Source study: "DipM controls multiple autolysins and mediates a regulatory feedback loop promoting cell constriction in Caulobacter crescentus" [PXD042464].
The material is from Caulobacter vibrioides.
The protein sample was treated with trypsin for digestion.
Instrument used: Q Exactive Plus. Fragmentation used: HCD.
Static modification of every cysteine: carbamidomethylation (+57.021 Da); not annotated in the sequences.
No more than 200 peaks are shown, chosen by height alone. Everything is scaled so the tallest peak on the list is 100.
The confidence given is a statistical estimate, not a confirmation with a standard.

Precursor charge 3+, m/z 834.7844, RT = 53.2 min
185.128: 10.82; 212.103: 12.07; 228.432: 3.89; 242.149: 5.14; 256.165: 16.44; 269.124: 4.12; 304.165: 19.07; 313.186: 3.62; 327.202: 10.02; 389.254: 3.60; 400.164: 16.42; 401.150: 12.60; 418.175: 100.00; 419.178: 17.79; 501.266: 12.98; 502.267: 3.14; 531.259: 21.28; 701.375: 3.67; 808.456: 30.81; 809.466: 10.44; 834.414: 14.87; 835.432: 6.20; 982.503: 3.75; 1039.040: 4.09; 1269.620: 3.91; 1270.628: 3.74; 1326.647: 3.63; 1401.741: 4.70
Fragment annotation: y5 (501.266); y8 +PPL (808.456); y14 (1401.741); y14++ (701.375); y21++ (1039.040); b2 +AI (185.128); b3 +A (256.165); b4 +A (327.202); internal-AAV (242.149); internal-AAVA (313.186); y5 isotope (502.267); y8 isotope (809.466)
Assignment: AIAAVADTFGALPARPGDPPLPGAEK 90%
Molecular formula: C113H180N30O34
Error: +1.4 ppm
Intensity explained: 32%
From protein: Peptidase, M16 family (CCNA_02721, A0A0H3CCX1)
Protein positions: 752-777
Protein's organism: Caulobacter vibrioides
Residues whose order the peaks leave open: A1-I2, A6-L12, P13-D18, P19-L21, P22-K26